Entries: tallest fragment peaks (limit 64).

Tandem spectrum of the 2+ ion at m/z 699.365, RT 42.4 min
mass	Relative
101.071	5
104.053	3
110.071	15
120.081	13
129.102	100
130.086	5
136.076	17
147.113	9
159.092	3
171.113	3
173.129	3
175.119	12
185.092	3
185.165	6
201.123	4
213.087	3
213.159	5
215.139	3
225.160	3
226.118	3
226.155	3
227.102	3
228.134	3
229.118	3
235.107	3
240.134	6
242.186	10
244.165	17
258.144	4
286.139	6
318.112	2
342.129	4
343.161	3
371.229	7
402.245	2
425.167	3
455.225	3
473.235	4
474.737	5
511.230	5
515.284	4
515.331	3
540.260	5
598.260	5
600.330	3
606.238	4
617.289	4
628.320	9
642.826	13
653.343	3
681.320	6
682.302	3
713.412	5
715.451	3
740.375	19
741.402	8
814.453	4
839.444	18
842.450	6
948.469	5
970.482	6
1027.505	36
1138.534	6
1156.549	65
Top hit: LKEGMVSIMSFR - near certain, 99%
Calculated monoisotopic mass: 1396.7207 Da; Intensity explained: 40%; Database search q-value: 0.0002
Peaks accounted for: 104.053 (immonium M), 120.081 (immonium F), 175.119 (y1), 225.160 (b2-NH3), 242.186 (b2), 318.112 (EGM internal), 371.229 (b3), 540.260 (y4), 642.826 (y11++), 653.343 (y5), 740.375 (y6), 839.444 (y7), 970.482 (y8), 1027.505 (y9), 1138.534 (y10-H2O), 1156.549 (y10)

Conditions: Digested with trypsin. Spectrometer: Q Exactive HF-X.